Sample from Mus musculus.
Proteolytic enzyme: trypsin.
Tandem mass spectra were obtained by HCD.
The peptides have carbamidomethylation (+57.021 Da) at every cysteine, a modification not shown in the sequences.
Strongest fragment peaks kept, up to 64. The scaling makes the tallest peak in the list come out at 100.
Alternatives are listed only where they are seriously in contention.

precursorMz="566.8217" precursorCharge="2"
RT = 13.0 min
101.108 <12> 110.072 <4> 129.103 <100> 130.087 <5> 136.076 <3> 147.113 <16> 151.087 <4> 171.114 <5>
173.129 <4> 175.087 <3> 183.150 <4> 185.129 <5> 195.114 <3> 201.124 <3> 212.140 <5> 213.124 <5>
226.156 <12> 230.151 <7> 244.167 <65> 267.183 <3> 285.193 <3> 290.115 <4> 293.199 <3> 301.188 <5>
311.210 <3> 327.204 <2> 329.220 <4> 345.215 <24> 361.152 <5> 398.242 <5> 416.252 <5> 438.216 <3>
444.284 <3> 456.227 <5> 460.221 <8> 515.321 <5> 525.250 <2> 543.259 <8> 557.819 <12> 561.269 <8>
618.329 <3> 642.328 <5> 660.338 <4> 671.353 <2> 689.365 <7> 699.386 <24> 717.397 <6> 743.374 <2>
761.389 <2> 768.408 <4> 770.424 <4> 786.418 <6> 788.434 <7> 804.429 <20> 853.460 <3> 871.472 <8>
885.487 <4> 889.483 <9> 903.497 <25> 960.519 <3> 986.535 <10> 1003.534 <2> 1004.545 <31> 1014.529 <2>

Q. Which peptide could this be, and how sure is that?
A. KTVSW[+15.9949]AVTPK
Posterior probability: 0.90

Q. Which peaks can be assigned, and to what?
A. 147.113 (y1); 244.167 (y2); 345.215 (y3); 444.284 (y4); 515.321 (y5); 717.397 (y6); 804.429 (y7); 903.497 (y8); 1004.545 (y9); 230.151 (b2); 329.220 (b3); 416.252 (b4); 618.329 (b5); 689.365 (b6); 788.434 (b7); 889.483 (b8); 986.535 (b9); 129.103 (y1-H2O); 130.087 (y1-NH3); 226.156 (y2-H2O); 327.204 (y3-H2O); 699.386 (y6-H2O); 786.418 (y7-H2O); 885.487 (y8-H2O); 212.140 (b2-H2O); 213.124 (b2-NH3); 311.210 (b3-H2O); 398.242 (b4-H2O); 671.353 (b6-H2O); 770.424 (b7-H2O); 871.472 (b8-H2O); 101.108 (a1); 557.819 (precursor-H2O(2+)); 171.114 (internal-AV); 173.129 (internal-TV-CO); 201.124 (internal-TV); 290.115 (internal-SW[+15.9949]); 361.152 (internal-SW[+15.9949]A); 460.221 (internal-VSW[+15.9949]A)

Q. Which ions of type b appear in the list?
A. b2, b3, b4, b5, b6, b7, b8 and b9.